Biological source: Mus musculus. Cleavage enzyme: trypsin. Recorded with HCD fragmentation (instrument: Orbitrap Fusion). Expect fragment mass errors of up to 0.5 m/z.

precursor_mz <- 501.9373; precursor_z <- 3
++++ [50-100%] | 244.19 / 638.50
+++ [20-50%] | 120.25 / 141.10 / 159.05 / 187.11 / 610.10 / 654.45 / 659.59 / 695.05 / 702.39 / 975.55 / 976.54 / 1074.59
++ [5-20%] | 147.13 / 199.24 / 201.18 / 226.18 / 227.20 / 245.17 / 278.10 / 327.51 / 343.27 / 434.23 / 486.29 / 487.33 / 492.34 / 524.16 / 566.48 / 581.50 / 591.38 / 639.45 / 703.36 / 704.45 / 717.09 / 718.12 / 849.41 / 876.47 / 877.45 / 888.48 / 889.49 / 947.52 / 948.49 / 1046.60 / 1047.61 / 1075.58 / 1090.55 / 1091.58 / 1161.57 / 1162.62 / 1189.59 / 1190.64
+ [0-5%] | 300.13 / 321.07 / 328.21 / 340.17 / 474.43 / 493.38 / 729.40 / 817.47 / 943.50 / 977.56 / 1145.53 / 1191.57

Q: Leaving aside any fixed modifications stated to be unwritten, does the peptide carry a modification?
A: No.

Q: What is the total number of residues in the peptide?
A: Number of residues: 13.

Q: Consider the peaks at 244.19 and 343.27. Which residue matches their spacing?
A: The interval measures 99.08 and matches valine (V), residue mass 99.07.

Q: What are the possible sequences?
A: ADVSAWRDLFVPK [near certain]

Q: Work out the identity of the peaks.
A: 120.25 = F immonium, 147.13 = y(1), 187.11 = b(2), 226.18 = y(2)-H2O, 244.19 = y(2), 343.27 = y(3), 566.48 = y(9)^2+, 581.50 = b(10)^2+, 610.10 = y(10)^2+, 659.59 = y(11)^2+, 717.09 = y(12)^2+, 1161.57 = b(10), 1162.62 = b(10) 13C